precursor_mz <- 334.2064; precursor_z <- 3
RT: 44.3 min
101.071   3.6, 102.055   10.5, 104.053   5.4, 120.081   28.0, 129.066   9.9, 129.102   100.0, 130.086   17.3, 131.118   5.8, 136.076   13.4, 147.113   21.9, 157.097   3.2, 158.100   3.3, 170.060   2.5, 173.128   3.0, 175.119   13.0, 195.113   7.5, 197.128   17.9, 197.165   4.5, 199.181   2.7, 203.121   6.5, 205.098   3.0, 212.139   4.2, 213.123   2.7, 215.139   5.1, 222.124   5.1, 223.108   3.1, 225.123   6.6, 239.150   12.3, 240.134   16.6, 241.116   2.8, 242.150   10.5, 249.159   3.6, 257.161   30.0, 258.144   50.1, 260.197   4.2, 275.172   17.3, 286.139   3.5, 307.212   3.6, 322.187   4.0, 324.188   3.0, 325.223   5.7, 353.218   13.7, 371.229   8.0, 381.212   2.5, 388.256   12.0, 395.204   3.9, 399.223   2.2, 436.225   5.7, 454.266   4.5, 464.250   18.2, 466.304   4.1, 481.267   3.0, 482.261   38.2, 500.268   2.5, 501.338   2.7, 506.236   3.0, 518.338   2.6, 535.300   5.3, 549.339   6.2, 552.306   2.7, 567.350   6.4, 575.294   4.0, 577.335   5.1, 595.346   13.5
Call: ELKELIQK
Reliability: high
PTMs: none
Theoretical neutral mass: 999.5964 Da
Mass error: +0.9 ppm
Neutral mass: 999.597 Da
Stretches of unproven order: E1-K3
Peak assignments:
101.071	immonium Q
102.055	a1
129.102	y1-H2O
130.086	y1-NH3
147.113	y1
215.139	a2
225.123	b2-H2O
257.161	y2-H2O
258.144	y2-NH3
275.172	y2
353.218	b3-H2O
371.229	b3
388.256	y3
482.261	b4-H2O
500.268	b4
501.338	y4
595.346	b5-H2O

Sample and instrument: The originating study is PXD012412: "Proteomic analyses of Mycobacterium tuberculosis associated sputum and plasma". Species listed for the study: Mycobacterium tuberculosis and Homo sapiens. Peptides were produced with trypsin as the protease. Spectra from Q Exactive, fragmentation method HCD.